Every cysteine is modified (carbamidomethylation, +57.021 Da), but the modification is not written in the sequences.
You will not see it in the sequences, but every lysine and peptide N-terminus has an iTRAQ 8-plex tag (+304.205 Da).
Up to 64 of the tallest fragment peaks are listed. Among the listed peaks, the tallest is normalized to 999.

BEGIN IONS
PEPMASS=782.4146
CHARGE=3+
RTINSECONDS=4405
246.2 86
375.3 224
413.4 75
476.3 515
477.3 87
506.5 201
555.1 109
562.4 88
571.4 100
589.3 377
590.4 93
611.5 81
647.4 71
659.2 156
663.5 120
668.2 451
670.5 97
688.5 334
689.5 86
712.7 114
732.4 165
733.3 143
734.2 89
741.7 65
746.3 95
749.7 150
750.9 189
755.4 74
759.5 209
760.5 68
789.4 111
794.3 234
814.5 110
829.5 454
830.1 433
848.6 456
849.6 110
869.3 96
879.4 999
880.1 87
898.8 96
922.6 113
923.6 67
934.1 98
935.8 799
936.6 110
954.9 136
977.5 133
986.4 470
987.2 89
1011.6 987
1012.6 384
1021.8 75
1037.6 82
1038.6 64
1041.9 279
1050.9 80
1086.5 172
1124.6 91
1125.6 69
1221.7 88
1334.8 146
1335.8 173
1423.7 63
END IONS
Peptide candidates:
1) SGLTGQYPLSDYAVLTEAR - 99%
PTMs: only the fixed ones
Chemical formula: C97[13C]7H165N26[15N]O34
Theoretical neutral mass: 2344.2217 Da
Share of listed intensity explained: 74%
Bonds covered: 14 of 18
Neutral mass: 2344.222 Da
Order not fixed by the main ion series: S1-L3, G5-Q6, P8-L9
Assigned peaks: 246.2 (y(2)), 375.3 (y(3)), 476.3 (y(4)), 589.3 (y(5)), 688.5 (y(6)), 759.5 (y(7)), 922.6 (y(8)), 1037.6 (y(9)), 1124.6 (y(10)), 1334.8 (y(12)), 668.2 (y(12)^2), 749.7 (y(13)^2), 562.4 (b(3)), 663.5 (b(4)), 848.6 (b(6)), 1011.6 (b(7)), 506.5 (b(7)^2), 1221.7 (b(9)), 611.5 (b(9)^2), 1423.7 (b(11)), 712.7 (b(11)^2), 794.3 (b(12)^2), 829.5 (b(13)^2), 879.4 (b(14)^2), 935.8 (b(15)^2), 986.4 (b(16)^2), 1050.9 (b(17)^2), 1086.5 (b(18)^2), 571.4 (y(5)-H2O), 670.5 (y(6)-H2O), 477.3 (y(4) 13C), 590.4 (y(5) 13C), 689.5 (y(6) 13C), 760.5 (y(7) 13C), 849.6 (b(6) 13C), 923.6 (y(8) 13C), 1012.6 (b(7) 13C), 1038.6 (y(9) 13C), 1125.6 (y(10) 13C)

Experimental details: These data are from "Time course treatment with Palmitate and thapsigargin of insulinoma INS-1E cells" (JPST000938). Derived from Rattus rattus. Sample conditions: material: INS-1E insulinoma cells; strain: INS-1E. Cleaved with trypsin. Tandem mass spectra were obtained on LTQ Orbitrap Velos by means of CID fragmentation. Fragment masses are of low resolution, good to about 0.5 m/z.